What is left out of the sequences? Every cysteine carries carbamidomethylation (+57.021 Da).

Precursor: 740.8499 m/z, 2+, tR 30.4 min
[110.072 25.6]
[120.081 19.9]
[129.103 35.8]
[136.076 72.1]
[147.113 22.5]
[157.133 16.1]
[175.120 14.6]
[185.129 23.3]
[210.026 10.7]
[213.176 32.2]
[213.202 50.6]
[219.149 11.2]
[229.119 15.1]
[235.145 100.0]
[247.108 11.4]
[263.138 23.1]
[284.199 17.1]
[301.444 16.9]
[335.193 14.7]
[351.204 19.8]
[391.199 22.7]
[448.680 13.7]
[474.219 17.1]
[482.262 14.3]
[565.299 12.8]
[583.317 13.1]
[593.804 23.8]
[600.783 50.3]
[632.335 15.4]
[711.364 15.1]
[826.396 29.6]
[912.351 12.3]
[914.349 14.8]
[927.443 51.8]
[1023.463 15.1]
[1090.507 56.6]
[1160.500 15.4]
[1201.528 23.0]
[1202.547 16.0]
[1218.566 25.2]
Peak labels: imm. F = 120.081, y(1)-H2O = 129.103, imm. Y = 136.076, y(1) = 147.113, a(2) = 235.145, b(2) = 263.138, y(3) = 335.193, b(3) = 391.199, y(4) = 482.262, y(5)-H2O = 565.299, y(10)-H2O++ = 600.783, y(6) = 711.364, y(7) = 826.396, y(8) = 927.443, y(9) = 1090.507, y(10) = 1218.566
Putative peptide: YVQYTDQTFTSK (0.99)
Modified residues: none; Formula: C67H97N15O23; Precursor mass error: -2.0 ppm; Matched intensity: 56%; Bonds covered: 8 of 11; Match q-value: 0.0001; Measured neutral mass: 1479.685 Da; Order taken from the database: Y1-V2, Q7-T8, T10-S11

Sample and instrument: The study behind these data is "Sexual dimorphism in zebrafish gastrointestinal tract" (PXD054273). Source species: Danio rerio. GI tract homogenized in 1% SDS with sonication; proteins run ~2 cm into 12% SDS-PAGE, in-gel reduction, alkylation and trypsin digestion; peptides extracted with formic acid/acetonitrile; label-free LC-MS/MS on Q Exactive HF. Sample conditions: material: gastrointestinal tract. Proteolysis: trypsin. The mass spectrometer used was Q Exactive HF, with HCD as the fragmentation method.